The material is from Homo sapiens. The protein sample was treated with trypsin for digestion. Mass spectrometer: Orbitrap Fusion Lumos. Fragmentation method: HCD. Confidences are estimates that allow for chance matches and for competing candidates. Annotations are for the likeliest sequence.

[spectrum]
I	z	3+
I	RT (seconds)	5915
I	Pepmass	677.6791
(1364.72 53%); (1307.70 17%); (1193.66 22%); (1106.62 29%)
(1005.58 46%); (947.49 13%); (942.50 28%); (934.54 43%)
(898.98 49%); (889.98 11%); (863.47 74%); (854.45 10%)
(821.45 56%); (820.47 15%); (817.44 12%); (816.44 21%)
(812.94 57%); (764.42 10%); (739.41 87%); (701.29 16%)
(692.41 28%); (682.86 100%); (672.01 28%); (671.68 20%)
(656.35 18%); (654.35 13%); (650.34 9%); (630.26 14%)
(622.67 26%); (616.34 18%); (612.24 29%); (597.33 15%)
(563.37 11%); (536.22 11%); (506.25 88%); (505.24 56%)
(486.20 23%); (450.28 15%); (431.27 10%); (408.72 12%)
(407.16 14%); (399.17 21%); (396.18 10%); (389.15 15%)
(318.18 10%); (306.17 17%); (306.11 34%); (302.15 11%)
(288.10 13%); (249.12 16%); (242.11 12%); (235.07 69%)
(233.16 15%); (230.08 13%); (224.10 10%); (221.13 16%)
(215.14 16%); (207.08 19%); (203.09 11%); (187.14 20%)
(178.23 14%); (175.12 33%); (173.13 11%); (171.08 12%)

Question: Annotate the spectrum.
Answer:
175.12: y1
450.28: y3
563.37: y4
692.41: y5
821.45: y6
934.54: y7
1005.58: y8
1106.62: y9
1193.66: y10
597.33: y10^2+
1307.70: y11
654.35: y11^2+
1364.72: y12
682.86: y12^2+
739.41: y13^2+
812.94: y14^2+
863.47: y15^2+
898.98: y16^2+
942.50: y17^2+
235.07: b2
306.11: b3
407.16: b4
854.45: y15-18^2+
889.98: y16-18^2+
171.08: b2-64
242.11: b3-64
288.10: b3-18
389.15: b4-18
536.22: b5-18
207.08: a2
656.35: p-64^3+
671.68: p-18^3+
672.01: p-17^3+
221.13: internal-TF-28
249.12: internal-TF
318.18: internal-FIG

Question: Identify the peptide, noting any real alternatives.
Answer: M(ox)SATFIGNSTAIQ(deam)ELFKR - 99%

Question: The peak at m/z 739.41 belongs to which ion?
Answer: It is y13^2+ at m/z 739.41: the last 13 residues (IGNSTAIQELFKR), charge 2+.